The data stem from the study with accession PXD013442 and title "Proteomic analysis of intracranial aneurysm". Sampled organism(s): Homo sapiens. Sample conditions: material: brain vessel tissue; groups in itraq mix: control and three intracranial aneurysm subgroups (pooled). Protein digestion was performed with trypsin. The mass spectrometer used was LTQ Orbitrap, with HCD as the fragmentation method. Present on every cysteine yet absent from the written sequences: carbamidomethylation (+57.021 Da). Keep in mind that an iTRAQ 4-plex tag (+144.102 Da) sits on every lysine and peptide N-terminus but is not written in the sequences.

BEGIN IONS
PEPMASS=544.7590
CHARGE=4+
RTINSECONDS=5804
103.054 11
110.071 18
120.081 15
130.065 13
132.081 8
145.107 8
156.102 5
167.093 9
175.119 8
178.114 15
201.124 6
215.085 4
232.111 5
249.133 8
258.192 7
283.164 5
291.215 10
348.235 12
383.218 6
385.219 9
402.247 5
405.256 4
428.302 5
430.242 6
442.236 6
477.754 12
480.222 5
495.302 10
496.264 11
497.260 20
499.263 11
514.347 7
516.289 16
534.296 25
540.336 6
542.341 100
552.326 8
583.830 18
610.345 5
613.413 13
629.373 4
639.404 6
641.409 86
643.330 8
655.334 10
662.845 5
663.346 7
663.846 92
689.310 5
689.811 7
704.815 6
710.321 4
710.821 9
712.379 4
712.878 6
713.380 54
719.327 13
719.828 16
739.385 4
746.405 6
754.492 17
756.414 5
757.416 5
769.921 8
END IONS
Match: THNLEPYFESFINNLR plus a calcium ion in place of two protons (+37.947 Da), site not determined [high, 90%]
Labelled peaks:
| m/z | ion |
|---|---|
| 175.119 | y1 |
| 402.247 | y3 |
| 516.289 | y4 |
| 629.373 | y5 |
| 719.327 | y11 2+ |
| 383.218 | b2 |
| 497.260 | b3 |
| 249.133 | b3 2+ |
| 610.345 | b4 |
| 739.385 | b5 |
| 385.219 | y3-NH3 |
| 499.263 | y4-NH3 |
| 710.321 | y11-H2O 2+ |
| 710.821 | y11-NH3 2+ |
| 110.071 | immonium H |
| 120.081 | immonium F |
| 719.828 | y11 2+ isotope |